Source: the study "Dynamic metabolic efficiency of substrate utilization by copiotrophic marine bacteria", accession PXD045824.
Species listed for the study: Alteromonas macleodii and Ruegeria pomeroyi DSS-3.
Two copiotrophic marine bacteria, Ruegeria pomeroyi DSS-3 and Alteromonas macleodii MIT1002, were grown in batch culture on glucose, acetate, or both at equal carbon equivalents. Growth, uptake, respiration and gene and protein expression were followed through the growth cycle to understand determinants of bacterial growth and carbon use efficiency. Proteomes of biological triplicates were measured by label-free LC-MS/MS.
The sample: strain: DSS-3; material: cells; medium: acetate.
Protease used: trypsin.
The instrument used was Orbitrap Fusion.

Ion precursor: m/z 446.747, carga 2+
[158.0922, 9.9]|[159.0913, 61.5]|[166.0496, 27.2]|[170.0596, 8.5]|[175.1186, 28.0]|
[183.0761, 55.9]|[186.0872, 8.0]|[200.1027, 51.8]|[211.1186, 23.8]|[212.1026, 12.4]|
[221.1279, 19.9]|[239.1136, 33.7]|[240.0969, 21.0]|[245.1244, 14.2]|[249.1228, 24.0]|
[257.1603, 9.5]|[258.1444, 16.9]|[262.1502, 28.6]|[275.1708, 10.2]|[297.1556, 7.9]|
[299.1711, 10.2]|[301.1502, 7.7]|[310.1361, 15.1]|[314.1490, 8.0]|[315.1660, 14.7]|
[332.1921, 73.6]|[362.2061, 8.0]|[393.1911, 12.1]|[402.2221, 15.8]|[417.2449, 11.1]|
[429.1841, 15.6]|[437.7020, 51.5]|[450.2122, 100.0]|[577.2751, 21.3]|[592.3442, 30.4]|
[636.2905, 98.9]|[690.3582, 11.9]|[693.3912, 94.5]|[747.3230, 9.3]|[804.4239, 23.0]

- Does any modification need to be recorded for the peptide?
  Negative.

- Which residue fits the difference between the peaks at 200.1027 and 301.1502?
  The interval measures 101.0475 and matches threonine (T), residue mass 101.0477.

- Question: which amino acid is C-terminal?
  That is lysine (K).

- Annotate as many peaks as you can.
  275.1708 [y2 +QK] | 332.1921 [y3 +G] | 592.3442 [y5 +FL] | 693.3912 [y6 +T] | 200.1027 [b2 +AQ] | 301.1502 [b3 +T] | 257.1603 [y2-H2O] | 258.1444 [y2-NH3] | 315.1660 [y3-NH3] | 804.4239 [y7-NH3] | 402.2221 [y7-H2O++] | 183.0761 [b2-NH3] | 299.1711 [int(LGQ)] | 362.2061 [int(TFL)]

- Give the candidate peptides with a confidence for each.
  #1 AQTFLGQK, 98%

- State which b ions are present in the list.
  b2 and b3.

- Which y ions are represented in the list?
  y2, y3, y5 and y6.

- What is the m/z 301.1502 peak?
  m/z 301.1502 is labelled b3, which refers to the first 3 residues (AQT), charge 1+.

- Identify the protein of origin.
  DNA-directed RNA polymerase subunit beta (rpoB, Q5LMQ5, Ruegeria pomeroyi), residues 2 to 9.